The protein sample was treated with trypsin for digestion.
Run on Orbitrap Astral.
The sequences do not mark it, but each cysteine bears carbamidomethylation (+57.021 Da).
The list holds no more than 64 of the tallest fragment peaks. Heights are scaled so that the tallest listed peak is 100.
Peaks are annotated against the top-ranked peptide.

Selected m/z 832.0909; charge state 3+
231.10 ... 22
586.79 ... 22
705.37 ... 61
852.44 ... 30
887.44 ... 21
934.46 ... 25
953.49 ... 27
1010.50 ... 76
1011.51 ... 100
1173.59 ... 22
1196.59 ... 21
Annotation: 705.37 = y7 | 852.44 = y8 | 953.49 = y9 | 1010.50 = y10 | 231.10 = b2 | 887.44 = b8 | 586.79 = b11²⁺
Best hit: TEQSLKAEGVEVNVGTFPFAASGR (highly likely)
Monoisotopic mass: 2493.2500 Da; Measured neutral mass: 2493.251 Da; Residues whose order the peaks leave open: T1-E2, Q3-E8, G9-E11, V12-V14, P18-R24